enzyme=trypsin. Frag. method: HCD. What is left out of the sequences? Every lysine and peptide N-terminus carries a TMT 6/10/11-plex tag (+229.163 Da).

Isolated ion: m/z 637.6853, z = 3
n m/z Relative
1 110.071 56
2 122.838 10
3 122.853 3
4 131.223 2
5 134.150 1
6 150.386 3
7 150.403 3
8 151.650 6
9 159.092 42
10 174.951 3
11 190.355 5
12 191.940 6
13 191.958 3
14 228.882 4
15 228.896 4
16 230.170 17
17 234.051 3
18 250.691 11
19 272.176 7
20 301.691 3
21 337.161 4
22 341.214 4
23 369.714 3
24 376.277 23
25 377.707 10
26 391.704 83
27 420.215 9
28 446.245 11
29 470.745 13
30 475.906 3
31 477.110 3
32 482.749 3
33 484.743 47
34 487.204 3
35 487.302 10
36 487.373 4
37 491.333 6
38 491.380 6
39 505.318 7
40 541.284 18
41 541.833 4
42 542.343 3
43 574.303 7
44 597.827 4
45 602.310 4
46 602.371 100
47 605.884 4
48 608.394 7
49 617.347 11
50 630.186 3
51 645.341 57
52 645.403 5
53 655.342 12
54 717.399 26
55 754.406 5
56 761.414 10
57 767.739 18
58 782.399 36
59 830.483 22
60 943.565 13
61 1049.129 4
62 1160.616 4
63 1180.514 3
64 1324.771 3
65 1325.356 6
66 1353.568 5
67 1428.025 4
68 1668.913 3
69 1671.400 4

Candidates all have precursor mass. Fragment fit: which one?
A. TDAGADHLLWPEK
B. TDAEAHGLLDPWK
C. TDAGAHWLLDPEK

C

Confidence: 0.99
Peaks accounted for:
- immonium H, 110.07
- immonium W, 159.09
- intact tag, 230.17
- y3 2+, 301.69
- AGAH internal, 337.16
- y1, 376.28
- b6 2+, 391.70
- b2, 446.25
- b7 2+, 484.74
- y2-H2O, 487.30
- y2, 505.32
- b8 2+, 541.28
- b4, 574.30
- b9 2+, 597.83
- y3, 602.37
- a5, 617.35
- b5, 645.34
- b10 2+, 655.34
- y4, 717.40
- a6, 754.41
- b6, 782.40
- y5, 830.48
- y6, 943.57